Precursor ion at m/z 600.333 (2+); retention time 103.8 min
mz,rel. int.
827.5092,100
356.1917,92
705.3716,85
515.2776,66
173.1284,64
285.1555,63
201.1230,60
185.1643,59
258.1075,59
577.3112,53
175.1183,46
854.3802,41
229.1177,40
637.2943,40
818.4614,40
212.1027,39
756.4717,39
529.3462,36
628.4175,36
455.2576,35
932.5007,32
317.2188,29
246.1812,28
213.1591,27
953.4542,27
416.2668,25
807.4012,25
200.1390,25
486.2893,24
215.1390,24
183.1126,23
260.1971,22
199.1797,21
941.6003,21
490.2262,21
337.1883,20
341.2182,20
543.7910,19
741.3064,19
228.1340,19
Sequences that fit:
1. LGPNIQSALMR (confidence 0.99)
Modifications: none
Chemical formula: C51H90N16O15S
Calculated monoisotopic mass: 1198.6492 Da
From protein: HTH deoR-type domain-containing protein (aq_2049, O67835)
Protein positions: 105-115
Protein's organism: Aquifex aeolicus
Measured neutral mass: 1198.651 Da
Labelled peaks: 356.1917 [int. NIQ], 705.3716 [y6], 515.2776 [y9++], 577.3112 [y5], 175.1183 [y1], 818.4614 [y7], 932.5007 [y8], 543.7910 [y10++]

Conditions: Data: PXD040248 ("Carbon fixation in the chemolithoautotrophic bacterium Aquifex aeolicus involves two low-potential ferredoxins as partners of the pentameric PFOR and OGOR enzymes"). The sample was sourced from Aquifex aeolicus. The sample: strain: VF5; material: cells; medium: SME mineral medium with thiosulfate under H2/CO2; time: late exponential phase; extract: total protein extract (5% SDS), S-Trap digestion. Digestion enzyme: trypsin. The peptide ions were fragmented by HCD; the mass spectrometer was Q Exactive.